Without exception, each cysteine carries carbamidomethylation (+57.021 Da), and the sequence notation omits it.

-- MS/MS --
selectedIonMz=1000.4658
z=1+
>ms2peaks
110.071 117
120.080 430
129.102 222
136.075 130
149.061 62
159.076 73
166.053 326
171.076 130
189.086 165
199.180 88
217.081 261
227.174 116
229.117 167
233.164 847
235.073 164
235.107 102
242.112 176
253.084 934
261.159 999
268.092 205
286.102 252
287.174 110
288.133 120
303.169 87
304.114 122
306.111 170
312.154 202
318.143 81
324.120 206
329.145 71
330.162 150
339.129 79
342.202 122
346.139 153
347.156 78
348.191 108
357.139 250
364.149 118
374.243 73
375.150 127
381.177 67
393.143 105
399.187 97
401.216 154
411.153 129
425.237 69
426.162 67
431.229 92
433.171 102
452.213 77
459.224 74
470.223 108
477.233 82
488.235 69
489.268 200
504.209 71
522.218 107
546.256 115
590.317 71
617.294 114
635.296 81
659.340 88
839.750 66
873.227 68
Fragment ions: 166.053 -> y1 +M[+15.9949] | 253.084 -> y2 +S | 324.120 -> y3 +A | 411.153 -> y4 +S | 261.159 -> b2 +FL | 374.243 -> b3 +I | 489.268 -> b4 +D | 590.317 -> b5 +T | 189.086 -> y2-CH4SO | 235.073 -> y2-H2O | 306.111 -> y3-H2O | 347.156 -> y4-CH4SO | 393.143 -> y4-H2O | 659.340 -> b6-H2O | 233.164 -> a2 | 159.076 -> internal SA | 199.180 -> internal LI-CO | 217.081 -> internal DT | 227.174 -> internal LI | 229.117 -> internal ID | 286.102 -> internal DTS-H2O | 304.114 -> internal DTS | 312.154 -> internal IDT-H2O | 330.162 -> internal IDT | 342.202 -> internal LID | 375.150 -> internal DTSA | 120.080 -> immonium F
ID: FLIDTSASM[+15.9949] - 99%
Modified residues: oxidation on M9
Formula: C43H69N9O16S
Error: +0.2 ppm
Intensity explained: 62%
Backbone bonds with an ion: 7 of 8
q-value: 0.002

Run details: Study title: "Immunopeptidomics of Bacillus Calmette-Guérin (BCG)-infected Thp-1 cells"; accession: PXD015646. Sample conditions: organism: Homo sapiens infected with Mycobacterium bovis BCG; strain: THP-1; material: macrophage-like cells (PMA-differentiated); treatment: infection with BCG-GFP; extract: HLA class I-bound peptides (W6/32 immunoprecipitation); fraction: pooled even HPLC fractions. Note that the peptides were measured with no protease digestion. MS instrument: Orbitrap Fusion Lumos.